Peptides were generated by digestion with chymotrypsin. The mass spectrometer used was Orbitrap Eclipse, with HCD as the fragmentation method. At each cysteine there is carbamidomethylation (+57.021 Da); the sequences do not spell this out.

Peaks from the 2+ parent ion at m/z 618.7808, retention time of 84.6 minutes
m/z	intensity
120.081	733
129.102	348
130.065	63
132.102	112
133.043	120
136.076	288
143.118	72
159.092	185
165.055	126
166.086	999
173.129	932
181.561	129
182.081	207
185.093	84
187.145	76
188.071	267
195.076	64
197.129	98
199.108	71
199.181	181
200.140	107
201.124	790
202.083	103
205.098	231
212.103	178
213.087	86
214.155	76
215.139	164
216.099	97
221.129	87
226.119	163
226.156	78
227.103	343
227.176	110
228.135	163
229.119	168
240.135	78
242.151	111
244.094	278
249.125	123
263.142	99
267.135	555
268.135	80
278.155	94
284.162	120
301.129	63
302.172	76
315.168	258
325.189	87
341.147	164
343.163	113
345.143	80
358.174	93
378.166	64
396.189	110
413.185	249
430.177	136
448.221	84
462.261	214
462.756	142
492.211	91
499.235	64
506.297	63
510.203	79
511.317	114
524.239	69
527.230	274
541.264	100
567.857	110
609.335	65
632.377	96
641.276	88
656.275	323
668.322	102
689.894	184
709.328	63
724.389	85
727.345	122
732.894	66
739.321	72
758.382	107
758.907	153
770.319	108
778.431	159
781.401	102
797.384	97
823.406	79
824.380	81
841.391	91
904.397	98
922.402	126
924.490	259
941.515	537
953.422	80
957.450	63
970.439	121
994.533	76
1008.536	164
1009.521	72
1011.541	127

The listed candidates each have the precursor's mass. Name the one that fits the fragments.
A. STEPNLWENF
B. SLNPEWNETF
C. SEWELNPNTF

The peptide is SLNPEWNETF (B). Matched b and y fragment ions: 2 for A, 9 for B and 3 for C.

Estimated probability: 0.99
Peak identities:
120.08,F immonium
159.09,W immonium
166.09,y1
173.13,a2
201.12,b2
249.13,y2-H2O
267.14,y2
315.17,b3
325.19,internal LNP
341.15,internal NPE
345.14,internal NET
378.17,y3-H2O
413.19,internal PEW
430.18,internal EWN
492.21,y4-H2O
524.24,b5-NH3
527.23,internal NPEW
541.26,b5
656.28,internal PEWNE
709.33,b6-H2O
727.35,b6
841.39,b7
904.40,y7-H2O
922.40,y7
970.44,b8